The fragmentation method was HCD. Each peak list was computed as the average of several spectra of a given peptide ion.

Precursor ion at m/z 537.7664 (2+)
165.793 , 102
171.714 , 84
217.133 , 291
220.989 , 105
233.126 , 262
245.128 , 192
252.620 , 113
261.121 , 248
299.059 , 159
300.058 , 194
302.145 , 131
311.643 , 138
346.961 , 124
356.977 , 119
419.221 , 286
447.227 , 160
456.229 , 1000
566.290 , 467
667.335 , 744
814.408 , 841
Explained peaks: 419.221 (y5), 566.290 (y6), 667.335 (y7), 814.408 (y8), 456.229 (y9^2), 261.121 (b2), 447.227 (y9-18^2), 233.126 (a2), 217.133 (internal PF-28), 245.128 (internal PF)
Candidates, best first: {"YPFTFGGGTK": "99%"}